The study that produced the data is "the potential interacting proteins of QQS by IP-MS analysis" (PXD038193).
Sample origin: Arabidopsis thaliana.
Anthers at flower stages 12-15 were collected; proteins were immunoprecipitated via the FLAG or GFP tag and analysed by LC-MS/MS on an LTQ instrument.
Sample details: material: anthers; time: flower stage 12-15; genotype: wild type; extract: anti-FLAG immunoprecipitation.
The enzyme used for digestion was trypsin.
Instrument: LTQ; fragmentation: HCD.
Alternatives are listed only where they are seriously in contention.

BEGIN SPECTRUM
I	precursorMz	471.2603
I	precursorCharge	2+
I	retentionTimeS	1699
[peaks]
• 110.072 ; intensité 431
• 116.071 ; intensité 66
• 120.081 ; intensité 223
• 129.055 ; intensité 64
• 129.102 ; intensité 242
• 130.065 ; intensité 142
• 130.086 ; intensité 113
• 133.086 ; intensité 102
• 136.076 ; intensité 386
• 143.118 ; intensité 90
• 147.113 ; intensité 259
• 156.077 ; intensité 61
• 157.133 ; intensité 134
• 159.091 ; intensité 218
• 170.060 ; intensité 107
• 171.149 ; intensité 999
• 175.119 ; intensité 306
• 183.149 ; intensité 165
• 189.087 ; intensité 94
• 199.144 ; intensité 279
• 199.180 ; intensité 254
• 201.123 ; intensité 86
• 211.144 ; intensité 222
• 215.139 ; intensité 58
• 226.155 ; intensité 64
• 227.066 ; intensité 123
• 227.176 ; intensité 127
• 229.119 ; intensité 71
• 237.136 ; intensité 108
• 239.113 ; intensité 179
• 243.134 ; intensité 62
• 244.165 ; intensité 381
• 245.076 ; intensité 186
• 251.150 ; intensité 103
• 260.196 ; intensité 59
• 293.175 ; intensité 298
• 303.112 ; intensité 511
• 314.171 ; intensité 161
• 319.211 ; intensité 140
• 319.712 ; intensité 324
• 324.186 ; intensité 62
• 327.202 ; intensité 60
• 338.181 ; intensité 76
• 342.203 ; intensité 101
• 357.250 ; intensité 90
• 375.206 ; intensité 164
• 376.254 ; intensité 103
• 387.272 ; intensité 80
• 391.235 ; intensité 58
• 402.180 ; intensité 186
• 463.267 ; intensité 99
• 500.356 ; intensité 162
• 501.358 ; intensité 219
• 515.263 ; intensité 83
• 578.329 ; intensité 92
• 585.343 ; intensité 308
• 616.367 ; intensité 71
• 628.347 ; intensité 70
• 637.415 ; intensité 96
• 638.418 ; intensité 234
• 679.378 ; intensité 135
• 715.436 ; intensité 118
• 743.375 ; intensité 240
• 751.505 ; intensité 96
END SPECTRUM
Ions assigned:
mz,ion
303.11,y2
402.18,y3
515.26,y4
628.35,y5
743.38,y6
199.14,b2
314.17,b3
239.11,y2-64
338.18,y3-64
679.38,y6-64
171.15,a2
342.20,internal DLI
110.07,Imm-H
Ranking:
  VVDLIVHM[+15.9949] - high, 98%
Calculated monoisotopic mass: 940.5052 Da; Intensity explained: 31%; Bond coverage: 5 of 7; Precursor neutral mass: 940.506 Da; Termini: one end was not made by the enzyme